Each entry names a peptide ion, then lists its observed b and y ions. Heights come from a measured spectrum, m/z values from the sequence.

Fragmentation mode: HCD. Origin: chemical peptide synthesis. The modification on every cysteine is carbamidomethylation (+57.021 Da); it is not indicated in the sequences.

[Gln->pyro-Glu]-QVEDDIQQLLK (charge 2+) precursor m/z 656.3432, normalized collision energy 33
147.113 88 y1
211.108 60 b2
260.197 66 y2
340.150 42 b3
371.745 2 y6++
373.281 44 y3
455.177 33 b4
501.340 53 y4
570.204 75 b5
629.398 100 y5
683.288 19 b6
742.482 44 y6
811.347 2 b7
857.509 41 y7
939.405 8 b8
972.536 52 y8
1052.490 6 b9
1101.579 6 y9

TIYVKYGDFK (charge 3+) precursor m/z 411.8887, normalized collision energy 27
147.113 19 y1
215.139 29 b2
294.181 100 y2
378.202 4 b3
379.198 22 y6++
409.208 3 y3
428.732 15 y7++
466.230 18 y4
510.263 86 y8++
566.805 11 y9++
629.293 56 y5
757.388 79 y6
856.456 18 y7
1019.520 2 y8

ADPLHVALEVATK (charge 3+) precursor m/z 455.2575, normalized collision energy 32
147.113 20 y1
187.071 60 b2
209.637 2 y4++
248.160 33 y2
319.198 34 y3
330.700 2 y6++
418.266 31 y4
484.282 100 y9++
534.267 2 b5
540.824 15 y10++
547.309 24 y5
589.351 42 y11++
633.336 4 b6
646.864 6 y12++
660.393 24 y6
704.373 2 b7
731.430 53 y7
830.498 36 y8
967.557 17 y9
1080.641 2 y10

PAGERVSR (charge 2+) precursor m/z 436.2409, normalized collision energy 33
169.097 55 b2
175.119 100 y1
226.119 16 b3
259.164 31 y4++
262.151 14 y2
352.196 12 y6++
355.161 6 b4
361.219 22 y3
387.714 35 y7++
511.262 22 b5
517.320 10 y4
610.331 16 b6
697.363 33 b7
703.385 20 y6
774.422 27 y7

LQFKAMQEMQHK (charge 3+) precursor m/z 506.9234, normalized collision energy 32
147.113 32 y1
242.150 51 b2
284.172 37 y2
389.218 5 b3
400.690 2 y6++
412.230 9 y3
501.728 9 y8++
543.271 24 y4
565.776 36 y9++
588.350 7 b5
639.310 100 y10++
672.313 33 y5
686.829 11 b11++
703.339 21 y11++
719.391 5 b6
800.372 21 y6
847.449 3 b7
931.412 26 y7
976.492 3 b8
1002.450 63 y8
1130.545 9 y9

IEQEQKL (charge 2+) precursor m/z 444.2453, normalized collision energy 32
132.102 30 y1
243.134 82 b2
260.197 79 y2
388.255 25 y3
517.298 23 y4
645.357 56 y5
756.389 55 b6
774.399 100 y6

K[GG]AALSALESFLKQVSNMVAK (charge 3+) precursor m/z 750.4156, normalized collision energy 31
147.113 18 y1
218.150 31 y2
314.182 25 b2
317.218 8 y3
385.219 30 b3
448.259 2 y4
449.753 3 b8++
498.303 18 b4
502.781 9 y9++
559.324 4 y10++
562.302 2 y5
585.336 7 b5
649.334 17 y6
656.373 12 b6
676.374 14 y12++
740.895 4 y13++
748.402 19 y7
751.422 35 b13++
769.457 11 b7
797.437 13 y14++
800.956 5 b14++
832.956 16 y15++
876.461 79 y8
898.499 9 b8
901.494 10 b16++
933.014 48 y17++
967.014 9 b17++
968.532 100 y18++
985.531 6 b9
1004.051 37 y19++
1004.556 62 y9
1016.548 4 b18++
1117.640 8 y10
1132.600 7 b10
1245.684 7 b11
1351.740 7 y12

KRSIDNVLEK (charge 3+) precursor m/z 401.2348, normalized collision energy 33
147.113 100 y1
186.621 5 b3++
243.163 3 b4++
244.658 2 y4++
276.155 64 y2
285.203 3 b2
300.677 14 b5++
357.698 17 b6++
372.235 11 b3
389.239 94 y3
407.233 15 b7++
463.775 2 b8++
485.319 31 b4
488.308 25 y4
537.301 7 y9++
600.346 57 b5
602.351 16 y5
714.389 72 b6
717.378 7 y6
813.458 18 b7
926.542 3 b8

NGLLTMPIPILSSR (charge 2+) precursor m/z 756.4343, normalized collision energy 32
172.072 14 b2
175.119 2 y1
285.156 43 b3
349.183 2 y3
398.240 3 b4
462.267 1 y4
499.287 2 b5
672.404 13 y6
785.488 1 y7
882.541 100 y8
1013.581 26 y9
1114.629 46 y10
1227.713 26 y11